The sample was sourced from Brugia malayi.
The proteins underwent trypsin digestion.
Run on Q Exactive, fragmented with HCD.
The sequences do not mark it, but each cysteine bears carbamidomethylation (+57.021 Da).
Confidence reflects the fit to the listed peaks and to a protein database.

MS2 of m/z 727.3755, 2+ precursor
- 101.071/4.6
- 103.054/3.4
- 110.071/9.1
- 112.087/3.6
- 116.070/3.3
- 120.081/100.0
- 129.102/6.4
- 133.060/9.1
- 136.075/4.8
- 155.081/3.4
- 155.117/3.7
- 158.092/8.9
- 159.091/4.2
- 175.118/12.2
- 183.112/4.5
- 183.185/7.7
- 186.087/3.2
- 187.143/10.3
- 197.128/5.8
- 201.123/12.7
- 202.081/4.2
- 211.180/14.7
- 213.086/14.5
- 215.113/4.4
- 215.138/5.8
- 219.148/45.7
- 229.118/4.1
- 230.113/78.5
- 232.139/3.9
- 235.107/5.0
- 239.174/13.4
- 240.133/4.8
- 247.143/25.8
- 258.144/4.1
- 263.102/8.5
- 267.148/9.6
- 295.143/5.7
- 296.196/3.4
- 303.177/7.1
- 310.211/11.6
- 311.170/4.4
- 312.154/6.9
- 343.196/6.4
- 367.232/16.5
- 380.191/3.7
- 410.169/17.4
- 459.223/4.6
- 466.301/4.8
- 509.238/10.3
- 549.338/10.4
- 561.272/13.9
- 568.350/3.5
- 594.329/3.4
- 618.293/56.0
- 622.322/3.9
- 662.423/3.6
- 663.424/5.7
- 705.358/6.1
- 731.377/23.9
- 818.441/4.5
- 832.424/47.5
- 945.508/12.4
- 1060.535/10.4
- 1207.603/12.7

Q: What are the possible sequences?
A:
  VFFDITIGGSNAGR - 99%

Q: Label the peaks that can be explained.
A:
ion	m/z
imm. F	120.081
y7	618.293
y9	832.424
a2	219.148
b2	247.143
y8	731.377
int FFD	410.169
y6	561.272
int DI-CO	201.123
y12	1207.603
y10	945.508
y1	175.118
y11	1060.535
int IT-CO	187.143
b4	509.238
int FF-CO	267.148
y1-NH3	158.092
int FD	263.102
y3	303.177
b6-H2O	705.358
int IT-H2O	197.128
int IT	215.138
int FF	295.143
int FD-CO	235.107
b7-H2O	818.441
y2-NH3	215.113
int SN	202.081
int DI	229.118
b5	622.322
y2	232.139
imm. R-NH3	112.087
a5	594.329
int NA	186.087

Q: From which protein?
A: Peptidyl-prolyl cis-trans isomerase (Bm1_55850, A0A0J9XUF2), residues 6 to 19.

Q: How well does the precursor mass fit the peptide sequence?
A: m/z (calc) = 727.3753; error = +0.2 ppm.

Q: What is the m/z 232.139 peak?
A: For m/z 232.139, the assignment is y2: the last 2 residues (GR), charge 1+.

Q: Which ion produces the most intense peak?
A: The signal at m/z 120.081 corresponds to imm. F, namely the immonium ion of phenylalanine.